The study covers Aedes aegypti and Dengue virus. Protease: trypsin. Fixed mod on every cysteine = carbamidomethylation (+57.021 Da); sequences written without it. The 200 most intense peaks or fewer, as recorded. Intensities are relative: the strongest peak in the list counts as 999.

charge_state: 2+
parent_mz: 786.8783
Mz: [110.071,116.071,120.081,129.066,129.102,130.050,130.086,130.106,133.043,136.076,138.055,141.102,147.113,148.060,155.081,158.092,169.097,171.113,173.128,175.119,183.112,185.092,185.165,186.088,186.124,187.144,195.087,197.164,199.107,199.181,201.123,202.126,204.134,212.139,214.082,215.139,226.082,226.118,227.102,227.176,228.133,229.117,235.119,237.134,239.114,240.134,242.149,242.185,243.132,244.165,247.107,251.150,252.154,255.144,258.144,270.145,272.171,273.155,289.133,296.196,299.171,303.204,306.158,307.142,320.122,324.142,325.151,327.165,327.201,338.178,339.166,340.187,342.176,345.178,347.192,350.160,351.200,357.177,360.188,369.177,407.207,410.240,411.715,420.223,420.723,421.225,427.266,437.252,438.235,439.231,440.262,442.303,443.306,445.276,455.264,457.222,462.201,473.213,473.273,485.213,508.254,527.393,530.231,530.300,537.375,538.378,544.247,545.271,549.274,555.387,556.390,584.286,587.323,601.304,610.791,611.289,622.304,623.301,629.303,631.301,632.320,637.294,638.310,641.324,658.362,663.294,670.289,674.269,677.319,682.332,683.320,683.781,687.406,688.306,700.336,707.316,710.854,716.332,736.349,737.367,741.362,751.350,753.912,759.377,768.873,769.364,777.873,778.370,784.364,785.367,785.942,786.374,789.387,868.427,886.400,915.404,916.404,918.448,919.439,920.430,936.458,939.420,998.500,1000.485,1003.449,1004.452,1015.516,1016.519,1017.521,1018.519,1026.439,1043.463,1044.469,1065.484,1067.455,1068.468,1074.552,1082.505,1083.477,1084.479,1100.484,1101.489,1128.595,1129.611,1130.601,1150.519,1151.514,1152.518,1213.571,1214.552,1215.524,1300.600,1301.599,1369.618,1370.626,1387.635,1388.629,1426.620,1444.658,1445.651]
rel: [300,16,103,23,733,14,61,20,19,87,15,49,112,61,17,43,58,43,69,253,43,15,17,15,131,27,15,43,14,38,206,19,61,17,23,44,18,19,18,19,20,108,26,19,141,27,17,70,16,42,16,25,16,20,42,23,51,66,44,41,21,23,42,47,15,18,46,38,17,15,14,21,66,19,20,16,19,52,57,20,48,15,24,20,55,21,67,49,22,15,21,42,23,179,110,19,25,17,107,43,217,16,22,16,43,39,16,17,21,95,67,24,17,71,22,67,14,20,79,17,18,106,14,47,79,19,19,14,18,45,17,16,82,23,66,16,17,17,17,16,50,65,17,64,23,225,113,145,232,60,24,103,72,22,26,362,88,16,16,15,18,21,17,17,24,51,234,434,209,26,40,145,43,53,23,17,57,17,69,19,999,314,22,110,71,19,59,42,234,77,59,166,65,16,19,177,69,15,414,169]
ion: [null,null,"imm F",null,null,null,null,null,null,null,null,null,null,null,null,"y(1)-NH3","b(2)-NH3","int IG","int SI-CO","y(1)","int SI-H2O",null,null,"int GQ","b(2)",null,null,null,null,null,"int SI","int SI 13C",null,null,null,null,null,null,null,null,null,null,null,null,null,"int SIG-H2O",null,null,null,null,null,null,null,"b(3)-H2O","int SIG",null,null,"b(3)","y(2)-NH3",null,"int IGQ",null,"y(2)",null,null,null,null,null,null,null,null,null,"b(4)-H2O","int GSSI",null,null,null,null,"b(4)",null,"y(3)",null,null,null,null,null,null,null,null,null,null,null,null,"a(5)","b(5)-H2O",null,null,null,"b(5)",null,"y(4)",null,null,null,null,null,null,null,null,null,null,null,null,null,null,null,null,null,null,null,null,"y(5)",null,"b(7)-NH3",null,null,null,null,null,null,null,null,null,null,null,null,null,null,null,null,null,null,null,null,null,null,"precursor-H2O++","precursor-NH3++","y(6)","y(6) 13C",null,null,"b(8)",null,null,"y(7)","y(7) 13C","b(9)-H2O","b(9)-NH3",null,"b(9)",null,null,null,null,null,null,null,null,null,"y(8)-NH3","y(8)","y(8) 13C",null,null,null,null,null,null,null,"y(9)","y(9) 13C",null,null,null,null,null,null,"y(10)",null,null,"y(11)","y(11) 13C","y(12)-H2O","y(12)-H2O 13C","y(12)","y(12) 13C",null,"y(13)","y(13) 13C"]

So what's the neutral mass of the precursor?
Take the m/z, subtract 1.00728, multiply what remains by 2, and you get 1571.742 Da.

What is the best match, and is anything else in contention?
  KGSSIGQMFETTMR [very high, 99%]

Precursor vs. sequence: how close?
The mass error is -1.0 ppm, as the calculated m/z is 786.8791.

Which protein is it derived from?
Genome polyprotein (A0A1S6Q9R3, Dengue virus), residues 674 to 687 (shared; other genes: 396).

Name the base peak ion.
m/z 1100.484 is assigned as y(9), that is, the last 9 residues (GQMFETTMR), charge 1+.

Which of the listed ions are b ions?
b2, b3, b4, b5, b8 and b9.